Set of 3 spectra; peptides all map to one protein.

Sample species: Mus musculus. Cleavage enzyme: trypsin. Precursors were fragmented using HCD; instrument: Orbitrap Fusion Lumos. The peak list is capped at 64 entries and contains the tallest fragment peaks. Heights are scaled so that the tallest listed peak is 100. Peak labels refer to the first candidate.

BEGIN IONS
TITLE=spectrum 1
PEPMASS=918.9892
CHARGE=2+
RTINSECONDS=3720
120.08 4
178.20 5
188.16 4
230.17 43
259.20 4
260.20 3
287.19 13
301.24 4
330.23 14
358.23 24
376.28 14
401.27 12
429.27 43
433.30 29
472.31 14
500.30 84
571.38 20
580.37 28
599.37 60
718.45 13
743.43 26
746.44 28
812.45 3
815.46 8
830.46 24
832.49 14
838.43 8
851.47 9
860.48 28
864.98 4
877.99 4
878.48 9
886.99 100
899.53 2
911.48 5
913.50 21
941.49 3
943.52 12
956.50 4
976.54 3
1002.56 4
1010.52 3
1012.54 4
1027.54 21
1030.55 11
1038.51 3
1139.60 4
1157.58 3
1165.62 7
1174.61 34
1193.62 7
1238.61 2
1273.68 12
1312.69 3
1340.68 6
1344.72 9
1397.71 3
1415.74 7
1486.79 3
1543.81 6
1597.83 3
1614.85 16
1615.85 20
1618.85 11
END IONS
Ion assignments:
120.08: imm. F
230.17: tag ion
259.20: a1
287.19: b1
330.23: a2
358.23: b2
376.28: y1
401.27: a3
429.27: b3
433.30: y2
472.31: a4
500.30: b4
571.38: a5
580.37: y3
599.37: b5
718.45: a6
743.43: y4
746.44: b6
812.45: y5-H2O
830.46: y5
832.49: a7
860.48: b7
886.99: p-CH4SO++
913.50: y6-CH4SO
943.52: b8-CH4SO
1027.54: y7-CH4SO
1030.55: b9-CH4SO
1174.61: y8-CH4SO
1193.62: b10-CH4SO
1238.61: y8
1273.68: y9-CH4SO
1340.68: b11-CH4SO
1344.72: y10-CH4SO
1397.71: b12-CH4SO
1486.79: y12-CH4SO
Plausible peptides:
#1 [+229.1629]-GAAAVFNM[+15.9949]SYFGK[+229.1629] (confident)

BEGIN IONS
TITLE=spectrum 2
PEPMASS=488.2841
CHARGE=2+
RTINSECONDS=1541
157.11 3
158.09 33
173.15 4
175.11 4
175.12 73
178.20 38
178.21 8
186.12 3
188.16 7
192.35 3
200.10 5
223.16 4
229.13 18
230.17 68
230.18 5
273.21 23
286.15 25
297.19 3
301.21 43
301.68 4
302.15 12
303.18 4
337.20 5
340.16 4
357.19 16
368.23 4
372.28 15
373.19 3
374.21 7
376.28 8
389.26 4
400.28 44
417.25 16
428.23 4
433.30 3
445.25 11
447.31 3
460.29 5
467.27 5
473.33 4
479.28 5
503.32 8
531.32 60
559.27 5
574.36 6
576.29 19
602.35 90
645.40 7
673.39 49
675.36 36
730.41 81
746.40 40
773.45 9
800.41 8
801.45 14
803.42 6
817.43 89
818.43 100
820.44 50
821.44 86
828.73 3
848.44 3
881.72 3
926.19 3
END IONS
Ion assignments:
157.11: y1-H2O
158.09: y1-NH3
175.12: y1
200.10: internal-AAG
229.13: y2-NH3
230.17: tag ion
273.21: a1
286.15: y3-NH3
301.21: b1
302.15: internal-VMA
303.18: y3
357.19: y4-NH3
372.28: a2
373.19: internal-VMAA
374.21: y4
400.28: b2
428.23: y5-NH3
445.25: y5
479.28: p-H2O++
503.32: a3
531.32: b3
559.27: y6-NH3
574.36: a4
576.29: y6
602.35: b4
645.40: a5
673.39: b5
675.36: y7
730.41: b6
773.45: a7
801.45: b7
Plausible peptides:
#1 [+229.1629]-AVMAAGAR (confident)

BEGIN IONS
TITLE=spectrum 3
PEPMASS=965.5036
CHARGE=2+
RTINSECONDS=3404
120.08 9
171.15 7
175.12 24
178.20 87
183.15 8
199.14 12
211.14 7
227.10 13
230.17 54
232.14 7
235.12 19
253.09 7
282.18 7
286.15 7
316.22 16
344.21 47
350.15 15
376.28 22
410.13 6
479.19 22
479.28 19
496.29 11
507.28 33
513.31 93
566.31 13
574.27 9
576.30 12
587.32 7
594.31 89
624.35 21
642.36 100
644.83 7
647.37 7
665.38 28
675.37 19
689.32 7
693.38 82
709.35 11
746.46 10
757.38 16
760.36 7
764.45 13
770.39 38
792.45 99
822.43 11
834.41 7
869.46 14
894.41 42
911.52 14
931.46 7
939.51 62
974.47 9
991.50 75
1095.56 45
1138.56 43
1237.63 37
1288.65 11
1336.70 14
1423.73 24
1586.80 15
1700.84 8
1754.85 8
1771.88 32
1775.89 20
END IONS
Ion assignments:
120.08: imm. F
171.15: internal-VV-CO
175.12: y1
183.15: internal-PL-CO
199.14: internal-VV
211.14: internal-PL
227.10: internal-EP
230.17: tag ion
232.14: y2
235.12: internal-PH
253.09: internal-HD
282.18: internal-PLA
286.15: y3-NH3
316.22: a1
344.21: b1
350.15: internal-PHD
479.19: internal-PHDE
479.28: a2
496.29: y5-NH3
507.28: b2
513.31: y5
566.31: a3
576.30: b3-H2O
587.32: b8++
594.31: b3
624.35: y6-H2O
642.36: y6
644.83: b9++
665.38: a4
675.37: b4-H2O
689.32: internal-PHDEPL
693.38: b4
709.35: b10++
757.38: y7
764.45: a5
792.45: b5
911.52: a6
939.51: b6
974.47: y9-NH3
991.50: y9
1138.56: y10
1237.63: y11
1288.65: b9
1336.70: y12
1423.73: y13
1586.80: y14
Plausible peptides:
#1 [+229.1629]-NYSVVFPHDEPLAGR (confident)

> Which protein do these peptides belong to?
Sarcosine dehydrogenase, mitochondrial (Sardh, Q99LB7).

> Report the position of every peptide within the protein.
NYSVVFPHDEPLAGR (468-482), GAAAVFNMSYFGK (567-579), AVMAAGAR (751-758).

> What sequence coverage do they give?
36 of 919 amino acid residues (4%).